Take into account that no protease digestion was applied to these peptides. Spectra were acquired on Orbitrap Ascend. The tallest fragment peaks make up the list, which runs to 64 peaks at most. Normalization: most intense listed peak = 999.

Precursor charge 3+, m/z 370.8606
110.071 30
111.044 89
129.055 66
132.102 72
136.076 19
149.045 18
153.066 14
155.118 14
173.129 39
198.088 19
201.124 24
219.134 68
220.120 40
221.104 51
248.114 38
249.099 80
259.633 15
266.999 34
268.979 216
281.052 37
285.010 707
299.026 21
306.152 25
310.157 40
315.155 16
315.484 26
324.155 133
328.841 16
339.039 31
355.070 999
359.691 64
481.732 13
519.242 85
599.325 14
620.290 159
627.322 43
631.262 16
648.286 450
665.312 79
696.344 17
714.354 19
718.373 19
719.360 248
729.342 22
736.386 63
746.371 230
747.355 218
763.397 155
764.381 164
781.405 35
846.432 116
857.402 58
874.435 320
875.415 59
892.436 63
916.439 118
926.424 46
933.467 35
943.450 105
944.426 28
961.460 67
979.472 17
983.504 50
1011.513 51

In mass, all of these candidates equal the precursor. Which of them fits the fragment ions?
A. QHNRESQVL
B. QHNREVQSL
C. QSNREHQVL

It's B: QHNREVQSL.

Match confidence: very high, 99%
Peak labels: immonium H = 110.071, y1 = 132.102, y2-18 = 201.124, y2 = 219.134, b2-18 = 248.114, b2-17 = 249.099, b4-18^2 = 259.633, b5-18^2 = 324.155, b4-17 = 519.242, b5-17 = 648.286, b5 = 665.312, a6 = 736.386, b6-18 = 746.371, b6-17 = 747.355, b6 = 764.381, b7-18 = 874.435, b7-17 = 875.415, b7 = 892.436, b8-18 = 961.460, b8 = 979.472